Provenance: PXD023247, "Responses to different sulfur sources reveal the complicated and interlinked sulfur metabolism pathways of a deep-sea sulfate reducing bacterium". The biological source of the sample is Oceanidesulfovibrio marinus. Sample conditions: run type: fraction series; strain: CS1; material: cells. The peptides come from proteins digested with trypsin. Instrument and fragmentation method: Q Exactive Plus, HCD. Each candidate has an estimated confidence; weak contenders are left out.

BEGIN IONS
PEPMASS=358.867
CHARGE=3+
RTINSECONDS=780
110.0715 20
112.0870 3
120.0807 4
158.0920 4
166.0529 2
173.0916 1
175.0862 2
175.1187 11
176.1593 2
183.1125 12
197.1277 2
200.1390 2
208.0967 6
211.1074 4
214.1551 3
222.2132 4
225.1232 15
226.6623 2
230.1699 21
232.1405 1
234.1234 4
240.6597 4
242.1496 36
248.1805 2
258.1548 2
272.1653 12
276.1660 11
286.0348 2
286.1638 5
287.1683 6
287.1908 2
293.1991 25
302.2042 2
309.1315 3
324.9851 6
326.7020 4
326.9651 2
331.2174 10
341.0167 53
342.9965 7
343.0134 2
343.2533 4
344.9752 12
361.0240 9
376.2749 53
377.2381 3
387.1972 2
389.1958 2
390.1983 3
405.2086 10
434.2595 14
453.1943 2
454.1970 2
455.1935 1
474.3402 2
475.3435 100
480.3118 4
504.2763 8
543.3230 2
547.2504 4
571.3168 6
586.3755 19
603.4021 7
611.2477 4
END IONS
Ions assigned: 175.1187 y1+ | 276.1660 y2+ | 405.2086 y3+ | 504.2763 y4+ | 377.2381 b1+ | 434.2595 b2+ | 571.3168 b3+ | 286.1638 b3++ | 158.0920 y1-NH3+ | 258.1548 y2-H2O+ | 387.1972 y3-H2O+ | 543.3230 a3+ | 110.0715 imm(H) | 112.0870 imm(R-NH3) | 120.0807 imm(F) | 230.1699 whole tag
Shortlist:
1. (+229.16)-FGHVETR (almost certain, 99%)
Modifications: a TMT 6/10/11-plex tag on the N-terminus | Chemical formula: C45[13C]4H76N13[15N]O13 | Monoisotopic mass: 1073.5821 Da | Matched intensity: 21% | Cleavages seen: 6 of 6 | Protein match: Cyclic dehypoxanthine futalosine synthase (mqnC, A0ABX6NMS6) | Position in protein: 230-236 | Species: Oceanidesulfovibrio marinus | Peptide ends: one end was not made by the enzyme | Residues the ladder does not order: none